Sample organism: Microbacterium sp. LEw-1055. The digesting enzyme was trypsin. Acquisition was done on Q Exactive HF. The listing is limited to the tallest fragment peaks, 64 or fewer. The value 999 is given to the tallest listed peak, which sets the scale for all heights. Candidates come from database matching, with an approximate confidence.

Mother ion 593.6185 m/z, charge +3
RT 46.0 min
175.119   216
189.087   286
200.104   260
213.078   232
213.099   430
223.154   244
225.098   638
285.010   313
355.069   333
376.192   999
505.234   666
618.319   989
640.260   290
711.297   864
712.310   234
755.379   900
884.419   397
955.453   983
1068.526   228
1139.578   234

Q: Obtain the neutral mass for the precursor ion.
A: M = (m/z − 1.00728) × 3 = 1777.834 Da.

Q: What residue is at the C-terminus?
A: Residue: arginine (R).

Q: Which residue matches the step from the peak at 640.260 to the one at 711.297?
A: The residue mass of alanine (A) is 71.037, which matches the gap of 71.037.

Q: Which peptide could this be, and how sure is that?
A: HSESAQAIAEHLEGSGR
P(correct): 99%
Alternative assignments: none in contention

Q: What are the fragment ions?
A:
ion	m/z
y1 +R	175.119
y4 +GSG	376.192
y5 +E	505.234
y6 +L	618.319
y7 +H	755.379
y8 +E	884.419
y9 +A	955.453
y10 +I	1068.526
y11 +A	1139.578
b2 +HS	225.098
b6	640.260
b7 +A	711.297
int. AQ	200.104

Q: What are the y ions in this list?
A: y1, y4, y5, y6, y7, y8, y9, y10 and y11.